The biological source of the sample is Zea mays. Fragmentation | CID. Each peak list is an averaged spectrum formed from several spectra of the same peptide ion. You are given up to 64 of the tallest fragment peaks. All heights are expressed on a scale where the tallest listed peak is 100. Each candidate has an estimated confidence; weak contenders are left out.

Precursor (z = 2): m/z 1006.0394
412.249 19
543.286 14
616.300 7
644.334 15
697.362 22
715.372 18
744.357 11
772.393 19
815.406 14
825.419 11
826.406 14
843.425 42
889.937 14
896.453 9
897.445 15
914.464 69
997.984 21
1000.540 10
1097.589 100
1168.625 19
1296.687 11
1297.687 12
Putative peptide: VVNVMTAGAAPPPSVLAAMSK - 90%
Molecular formula: C88H151N23O26S2
Matched intensity: 86%
Stretches of unproven order: V1-V4, P12-K21
Ions assigned: 412.249 = b4; 543.286 = b5; 644.334 = b6; 697.362 = b7-H2O; 715.372 = b7; 772.393 = b8; 825.419 = b9-H2O; 826.406 = b9-NH3; 843.425 = b9; 896.453 = b10-H2O; 897.445 = b10-NH3; 914.464 = b10; 1000.540 = y10; 1097.589 = y11; 1168.625 = y12; 1296.687 = y14; 1297.687 = y14+i